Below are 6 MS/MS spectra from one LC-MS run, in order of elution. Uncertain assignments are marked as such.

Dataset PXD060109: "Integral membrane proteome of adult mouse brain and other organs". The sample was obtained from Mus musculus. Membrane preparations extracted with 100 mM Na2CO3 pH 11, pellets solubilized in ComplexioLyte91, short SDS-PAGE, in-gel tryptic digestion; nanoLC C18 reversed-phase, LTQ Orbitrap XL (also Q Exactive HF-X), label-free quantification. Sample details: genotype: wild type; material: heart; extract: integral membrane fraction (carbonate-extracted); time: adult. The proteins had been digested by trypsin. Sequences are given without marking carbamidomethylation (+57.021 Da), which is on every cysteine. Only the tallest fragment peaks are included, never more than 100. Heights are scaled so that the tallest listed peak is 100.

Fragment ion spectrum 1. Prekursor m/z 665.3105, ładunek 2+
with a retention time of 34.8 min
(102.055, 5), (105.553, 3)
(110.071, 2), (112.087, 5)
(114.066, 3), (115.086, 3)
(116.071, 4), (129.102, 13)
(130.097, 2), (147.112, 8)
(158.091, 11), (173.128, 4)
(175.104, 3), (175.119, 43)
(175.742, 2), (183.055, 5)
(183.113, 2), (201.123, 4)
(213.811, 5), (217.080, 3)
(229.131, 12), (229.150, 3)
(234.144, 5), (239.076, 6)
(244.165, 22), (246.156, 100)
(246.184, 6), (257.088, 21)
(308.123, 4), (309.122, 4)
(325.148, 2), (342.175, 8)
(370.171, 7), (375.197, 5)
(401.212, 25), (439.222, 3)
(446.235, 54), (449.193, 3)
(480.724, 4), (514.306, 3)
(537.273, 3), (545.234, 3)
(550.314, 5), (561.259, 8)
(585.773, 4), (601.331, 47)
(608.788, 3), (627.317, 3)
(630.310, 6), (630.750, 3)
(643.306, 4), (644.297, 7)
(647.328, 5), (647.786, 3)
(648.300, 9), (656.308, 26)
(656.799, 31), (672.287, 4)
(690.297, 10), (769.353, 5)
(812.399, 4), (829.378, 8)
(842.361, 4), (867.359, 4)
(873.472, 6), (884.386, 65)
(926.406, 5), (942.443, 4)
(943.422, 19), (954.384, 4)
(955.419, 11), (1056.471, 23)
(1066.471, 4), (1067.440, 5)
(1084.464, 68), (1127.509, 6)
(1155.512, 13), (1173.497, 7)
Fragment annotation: 175.119: y1 +R, 246.156: y2 +A, 375.197: y3 +E, 446.235: y4 +A, 561.259: y5 +D, 690.297: y6 +E, 480.724: y8++ +NR, 537.273: y9++ +L, 257.088: b2 +[+27.9949]-NN, 370.171: b3 +L, 769.353: b6 +NRE, 884.386: b7 +D, 955.419: b8 +A, 1084.464: b9 +E, 1155.512: b10 +A, 158.091: y1-NH3, 229.131: y2-NH3, 672.287: y6-H2O, 829.378: y7-NH3, 942.443: y8-H2O, 943.422: y8-NH3, 585.773: y10-NH3++, 239.076: b2-H2O, 867.359: b7-NH3, 1066.471: b9-H2O, 1067.440: b9-NH3, 342.175: a3, 1056.471: a9, 1127.509: a10, 656.308: p-H2O++, 656.799: p-NH3++, 102.055: imm. E, 112.087: imm. R-NH3
Peptide matches:
1) [+27.9949]-NNLNREDAEAR [high]
Theoretical neutral mass: 1328.6069 Da | Precursor neutral mass: 1328.606 Da | Residues the ladder does not order: N1-N2, N4-R5

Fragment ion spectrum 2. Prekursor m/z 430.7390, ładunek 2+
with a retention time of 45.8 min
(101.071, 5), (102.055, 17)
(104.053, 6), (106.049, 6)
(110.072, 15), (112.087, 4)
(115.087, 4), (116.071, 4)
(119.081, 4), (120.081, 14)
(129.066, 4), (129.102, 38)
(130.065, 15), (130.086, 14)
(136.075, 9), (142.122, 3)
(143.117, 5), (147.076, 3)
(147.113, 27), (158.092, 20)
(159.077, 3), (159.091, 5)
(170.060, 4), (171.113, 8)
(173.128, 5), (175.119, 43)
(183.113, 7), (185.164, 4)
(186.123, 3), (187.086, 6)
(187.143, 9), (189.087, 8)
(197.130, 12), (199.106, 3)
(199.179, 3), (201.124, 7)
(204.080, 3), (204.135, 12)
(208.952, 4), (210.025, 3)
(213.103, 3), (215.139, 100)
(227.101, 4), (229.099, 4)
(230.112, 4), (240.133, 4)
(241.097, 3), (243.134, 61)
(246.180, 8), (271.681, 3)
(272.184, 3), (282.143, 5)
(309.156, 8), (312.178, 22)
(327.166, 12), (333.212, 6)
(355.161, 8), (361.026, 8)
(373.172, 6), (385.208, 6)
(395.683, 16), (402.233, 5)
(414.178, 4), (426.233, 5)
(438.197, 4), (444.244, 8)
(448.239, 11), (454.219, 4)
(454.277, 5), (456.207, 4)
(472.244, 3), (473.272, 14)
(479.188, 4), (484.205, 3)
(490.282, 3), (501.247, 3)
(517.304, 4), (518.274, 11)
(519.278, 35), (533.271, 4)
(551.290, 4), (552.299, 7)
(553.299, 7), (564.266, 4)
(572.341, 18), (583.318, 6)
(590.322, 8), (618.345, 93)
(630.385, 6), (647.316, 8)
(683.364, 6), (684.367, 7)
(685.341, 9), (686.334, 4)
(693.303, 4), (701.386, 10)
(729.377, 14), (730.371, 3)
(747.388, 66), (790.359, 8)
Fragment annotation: 147.113: y1 +K, 246.180: y2 +V, 333.212: y3 +S, 448.239: y4 +S[+27.9949], 519.278: y5 +A, 618.345: y6 +V, 747.388: y7 +E, 243.134: b2 +IE, 129.102: y1-H2O, 130.086: y1-NH3, 729.377: y7-H2O, 215.139: a2, 143.117: int(VA-CO), 171.113: int(VA), 373.172: int(VAS[+27.9949]S), 102.055: imm. E
Peptide matches:
1) IEVAS[+27.9949]SVK [high]
2) IEVASS[+27.9949]VK [very low]
The site of the modification is ambiguous.
Theoretical neutral mass: 859.4651 Da | Precursor neutral mass: 859.463 Da | Residues the ladder does not order: none

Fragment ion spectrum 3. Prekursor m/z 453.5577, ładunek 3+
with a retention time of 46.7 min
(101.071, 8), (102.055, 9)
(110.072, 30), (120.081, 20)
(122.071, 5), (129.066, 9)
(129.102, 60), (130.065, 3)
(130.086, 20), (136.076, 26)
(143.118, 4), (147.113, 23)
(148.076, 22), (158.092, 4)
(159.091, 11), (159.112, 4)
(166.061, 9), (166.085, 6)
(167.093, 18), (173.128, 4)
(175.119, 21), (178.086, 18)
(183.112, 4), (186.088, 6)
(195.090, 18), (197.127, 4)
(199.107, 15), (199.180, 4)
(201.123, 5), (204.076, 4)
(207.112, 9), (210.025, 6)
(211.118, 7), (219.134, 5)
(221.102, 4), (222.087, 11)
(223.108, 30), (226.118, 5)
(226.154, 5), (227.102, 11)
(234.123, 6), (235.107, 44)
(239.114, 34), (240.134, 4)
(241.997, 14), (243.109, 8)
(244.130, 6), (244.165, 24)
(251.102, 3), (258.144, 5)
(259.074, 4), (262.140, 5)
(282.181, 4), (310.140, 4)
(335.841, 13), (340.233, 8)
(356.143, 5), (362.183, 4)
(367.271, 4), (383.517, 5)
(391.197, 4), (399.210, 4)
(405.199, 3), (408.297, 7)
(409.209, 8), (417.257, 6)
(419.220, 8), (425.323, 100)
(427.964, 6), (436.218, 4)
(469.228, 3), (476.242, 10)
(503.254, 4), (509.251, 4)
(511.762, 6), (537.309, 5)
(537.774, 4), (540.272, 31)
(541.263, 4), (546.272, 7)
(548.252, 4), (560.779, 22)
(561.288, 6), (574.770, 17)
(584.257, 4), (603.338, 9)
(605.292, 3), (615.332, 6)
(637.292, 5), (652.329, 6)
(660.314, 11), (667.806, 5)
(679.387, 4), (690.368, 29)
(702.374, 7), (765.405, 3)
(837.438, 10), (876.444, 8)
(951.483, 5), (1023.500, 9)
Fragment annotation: 147.113: y1 +K, 262.140: y2 +D, 409.209: y3 +F, 537.309: y4 +K, 652.329: y5 +D, 765.405: y6 +L, 1023.500: y8 +ET[+27.9949], 560.779: y9++ +P, 239.114: b2 +TH, 129.102: y1-H2O, 130.086: y1-NH3, 244.130: y2-H2O, 391.197: y3-H2O, 876.444: y7-H2O, 503.254: y8-H2O++, 221.102: b2-H2O, 211.118: a2, 356.143: int(PET[+27.9949]), 469.228: int(PET[+27.9949]L), 584.257: int(PET[+27.9949]LD), 102.055: imm. E, 110.072: imm. H, 120.081: imm. F
Peptide matches:
1) THPET[+27.9949]LDKFDK [high]
Theoretical neutral mass: 1357.6514 Da | Precursor neutral mass: 1357.651 Da | Residues the ladder does not order: T1-H2, E4-T5

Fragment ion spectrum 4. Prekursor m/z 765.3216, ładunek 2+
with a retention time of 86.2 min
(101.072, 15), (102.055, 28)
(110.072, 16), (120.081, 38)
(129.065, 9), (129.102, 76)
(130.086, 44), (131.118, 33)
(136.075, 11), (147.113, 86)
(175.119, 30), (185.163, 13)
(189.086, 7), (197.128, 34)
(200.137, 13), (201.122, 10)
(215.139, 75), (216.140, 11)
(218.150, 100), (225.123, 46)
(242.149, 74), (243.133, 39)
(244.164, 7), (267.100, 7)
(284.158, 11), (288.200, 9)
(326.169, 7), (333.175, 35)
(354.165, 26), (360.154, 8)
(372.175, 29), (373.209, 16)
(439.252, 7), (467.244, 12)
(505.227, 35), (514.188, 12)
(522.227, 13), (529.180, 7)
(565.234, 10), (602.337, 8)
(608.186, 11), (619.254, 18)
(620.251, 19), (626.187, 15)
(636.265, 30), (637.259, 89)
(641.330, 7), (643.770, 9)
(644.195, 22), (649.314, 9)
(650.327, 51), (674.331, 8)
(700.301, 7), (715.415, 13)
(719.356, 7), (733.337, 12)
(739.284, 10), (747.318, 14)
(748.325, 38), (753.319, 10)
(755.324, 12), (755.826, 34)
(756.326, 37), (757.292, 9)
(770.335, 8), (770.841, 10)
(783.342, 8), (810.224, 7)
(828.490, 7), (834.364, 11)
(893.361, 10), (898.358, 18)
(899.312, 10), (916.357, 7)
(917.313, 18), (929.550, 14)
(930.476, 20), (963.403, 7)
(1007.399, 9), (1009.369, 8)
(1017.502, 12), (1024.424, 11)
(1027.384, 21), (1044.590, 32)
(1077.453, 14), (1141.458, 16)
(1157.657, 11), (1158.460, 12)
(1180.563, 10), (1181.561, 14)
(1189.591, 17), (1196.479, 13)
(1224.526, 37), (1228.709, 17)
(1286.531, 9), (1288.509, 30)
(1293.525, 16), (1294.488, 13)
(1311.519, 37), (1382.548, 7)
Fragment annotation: 147.113: y1 +K, 218.150: y2 +A, 333.175: y3 +D, 505.227: y5 +GD, 757.292: y7 +LD[+23.9581], 917.313: y8 +C, 1158.460: y10 +LQ, 243.133: b2 +EL, 372.175: b3 +E, 129.102: y1-H2O, 130.086: y1-NH3, 200.137: y2-H2O, 201.122: y2-NH3, 739.284: y7-H2O, 899.312: y8-H2O, 1027.384: y9-H2O, 514.188: y9-H2O++, 225.123: b2-H2O, 354.165: b3-H2O, 467.244: b4-H2O, 1007.399: b8-H2O, 1294.488: b11-H2O, 102.055: a1, 215.139: a2, 756.326: p-H2O++, 101.072: imm. Q
Peptide matches:
1) ELELQCLDGDDAK, carrying an aluminium ion in place of three protons (+23.958 Da) at an undetermined site [high]
Precursor neutral mass: 1528.629 Da

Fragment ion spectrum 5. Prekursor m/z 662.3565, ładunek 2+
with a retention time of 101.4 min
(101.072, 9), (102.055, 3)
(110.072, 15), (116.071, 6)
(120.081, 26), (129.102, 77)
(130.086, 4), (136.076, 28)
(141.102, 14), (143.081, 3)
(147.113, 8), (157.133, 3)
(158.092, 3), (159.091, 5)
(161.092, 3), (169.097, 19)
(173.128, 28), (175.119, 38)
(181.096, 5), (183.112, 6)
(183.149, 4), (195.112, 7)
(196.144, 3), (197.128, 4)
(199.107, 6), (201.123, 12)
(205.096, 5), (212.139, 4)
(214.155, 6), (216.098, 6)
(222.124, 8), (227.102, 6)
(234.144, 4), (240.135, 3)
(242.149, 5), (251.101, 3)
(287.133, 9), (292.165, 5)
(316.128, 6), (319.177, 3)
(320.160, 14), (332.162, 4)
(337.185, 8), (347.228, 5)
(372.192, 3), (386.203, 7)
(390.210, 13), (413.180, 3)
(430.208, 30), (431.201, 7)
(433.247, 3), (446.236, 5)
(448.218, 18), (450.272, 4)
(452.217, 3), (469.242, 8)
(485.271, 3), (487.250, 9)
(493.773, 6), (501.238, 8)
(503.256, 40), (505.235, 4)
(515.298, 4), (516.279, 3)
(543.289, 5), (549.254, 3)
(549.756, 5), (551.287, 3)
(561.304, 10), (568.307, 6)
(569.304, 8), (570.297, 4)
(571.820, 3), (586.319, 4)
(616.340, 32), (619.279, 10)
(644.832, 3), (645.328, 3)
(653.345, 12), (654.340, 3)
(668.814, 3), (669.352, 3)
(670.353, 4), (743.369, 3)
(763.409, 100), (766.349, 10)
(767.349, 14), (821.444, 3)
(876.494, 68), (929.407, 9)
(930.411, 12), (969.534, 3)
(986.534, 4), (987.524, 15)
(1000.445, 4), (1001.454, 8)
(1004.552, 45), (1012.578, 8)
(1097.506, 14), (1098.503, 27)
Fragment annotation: 175.119: y1 +R, 446.236: y4 +GVD, 503.256: y5 +G, 616.340: y6 +L, 763.409: y7 +F, 876.494: y8 +I, 1004.552: y9 +Q, 320.160: b2 +[+27.9949]-YK, 448.218: b3 +Q, 561.304: b4 +I, 158.092: y1-NH3, 372.192: y3-NH3, 986.534: y9-H2O, 987.524: y9-NH3, 493.773: y9-H2O++, 430.208: b3-H2O, 543.289: b4-H2O, 292.165: a2, 653.345: p-H2O++, 214.155: int(QI-CO), 242.149: int(QI), 101.072: imm. Q, 120.081: imm. F, 136.076: imm. Y
Peptide matches:
1) [+27.9949]-YKQIFLGGVDR [low]
2) YK[+27.9949]QIFLGGVDR [very low]
The site of the modification is ambiguous.
Precursor neutral mass: 1322.698 Da

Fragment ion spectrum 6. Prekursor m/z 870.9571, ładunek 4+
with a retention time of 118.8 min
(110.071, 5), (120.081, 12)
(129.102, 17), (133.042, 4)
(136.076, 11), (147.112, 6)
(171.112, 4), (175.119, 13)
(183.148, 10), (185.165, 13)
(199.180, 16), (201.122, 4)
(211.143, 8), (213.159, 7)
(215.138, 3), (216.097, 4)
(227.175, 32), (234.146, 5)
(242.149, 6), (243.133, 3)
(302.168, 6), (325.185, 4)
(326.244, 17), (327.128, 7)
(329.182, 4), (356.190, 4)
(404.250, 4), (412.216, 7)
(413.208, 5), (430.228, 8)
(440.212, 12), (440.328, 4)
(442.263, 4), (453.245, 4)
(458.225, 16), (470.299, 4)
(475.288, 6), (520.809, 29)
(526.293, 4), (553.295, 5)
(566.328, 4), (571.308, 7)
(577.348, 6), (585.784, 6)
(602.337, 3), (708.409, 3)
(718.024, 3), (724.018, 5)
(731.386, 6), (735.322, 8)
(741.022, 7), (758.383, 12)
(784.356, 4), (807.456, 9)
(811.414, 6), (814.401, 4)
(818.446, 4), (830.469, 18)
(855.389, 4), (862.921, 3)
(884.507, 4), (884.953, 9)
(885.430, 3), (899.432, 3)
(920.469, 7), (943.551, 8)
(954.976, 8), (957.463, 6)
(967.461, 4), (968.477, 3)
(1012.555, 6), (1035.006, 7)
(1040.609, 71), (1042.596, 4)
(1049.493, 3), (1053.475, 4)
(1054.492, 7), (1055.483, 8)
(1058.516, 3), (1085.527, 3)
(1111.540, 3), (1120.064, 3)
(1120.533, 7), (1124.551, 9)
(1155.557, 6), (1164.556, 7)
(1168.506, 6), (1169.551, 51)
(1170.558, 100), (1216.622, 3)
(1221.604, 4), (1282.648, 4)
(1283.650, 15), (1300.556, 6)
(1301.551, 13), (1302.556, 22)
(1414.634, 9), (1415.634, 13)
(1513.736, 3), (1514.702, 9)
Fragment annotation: 147.112: y1 +K, 234.146: y2 +S, 404.250: y4 +AV, 475.288: y5 +A, 830.469: y8 +NQI, 943.551: y9 +I, 1040.609: y10 +P, 520.809: y10++, 577.348: y11++ +L, 213.159: b2 +VL, 470.299: b4 +KE, 884.507: b8, 811.414: b14++, 884.953: b15++ +F, 920.469: b16++ +A, 1035.006: b18++ +S[+27.9949]N, 1085.527: b19++ +T, 724.018: b19+++, 1164.556: b21++ +SA, 814.401: b22+++ +L, 129.102: y1-H2O, 1120.533: b20-NH3++, 1155.557: b21-H2O++, 185.165: a2, 242.149: int(AAV), 325.185: int(PIN), 329.182: int(AAVS), 356.190: int(INQ), 453.245: int(PINQ), 566.328: int(PINQI), 110.071: imm. H, 120.081: imm. F, 133.042: imm. C(cam)
Peptide matches:
1) VLKEVESVTPEHCIFAS[+27.9949]NTSALPINQIAAVSK [moderate]
2) VLKEVESVTPEHCIFASNT[+27.9949]SALPINQIAAVSK [very low]
The site of the modification is ambiguous.
Precursor neutral mass: 3479.799 Da